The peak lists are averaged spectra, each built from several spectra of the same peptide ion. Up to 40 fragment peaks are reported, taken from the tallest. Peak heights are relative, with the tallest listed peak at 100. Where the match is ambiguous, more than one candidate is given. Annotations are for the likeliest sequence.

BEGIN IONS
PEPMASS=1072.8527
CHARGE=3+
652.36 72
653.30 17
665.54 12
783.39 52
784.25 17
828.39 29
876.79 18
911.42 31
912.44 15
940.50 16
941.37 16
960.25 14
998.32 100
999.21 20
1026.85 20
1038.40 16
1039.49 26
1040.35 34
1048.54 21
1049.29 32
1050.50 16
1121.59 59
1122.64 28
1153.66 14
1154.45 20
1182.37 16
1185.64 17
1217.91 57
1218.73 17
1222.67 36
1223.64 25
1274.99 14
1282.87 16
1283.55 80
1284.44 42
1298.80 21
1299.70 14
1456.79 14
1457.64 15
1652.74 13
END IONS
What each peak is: 652.36 is y5, 783.39 is y6, 911.42 is y8, 1121.59 is y10, 1222.67 is y11, 1652.74 is y15, 960.25 is y17^2, 665.54 is b3, 828.39 is b4, 1185.64 is b7, 1298.80 is b8, 940.50 is b13^2, 998.32 is b14^2, 1048.54 is b15^2, 1153.66 is b17^2, 1182.37 is b18^2, 1217.91 is b19^2, 1283.55 is b20^2, 1039.49 is b15-H2O^2, 653.30 is y5 iso1, 784.25 is y6 iso1, 912.44 is y8 iso1, 1122.64 is y10 iso1, 1223.64 is y11 iso1, 1299.70 is b8 iso1
First choice: [+304.2054]-NFVYPLFIHEGEEDTPIGAMPGC[+57.0215]YR (0.99)
PTMs: an iTRAQ 8-plex tag on the N-terminus and carbamidomethylation on C23
Theoretical neutral mass: 3215.5363 Da
Explained intensity: 72%
Backbone bonds with an ion: 12 of 24
Organism: Arabidopsis thaliana

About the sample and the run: The material is from Arabidopsis thaliana. Fragment ions were generated by CID. Fragments were measured at unit resolution, so match them within 0.5 m/z.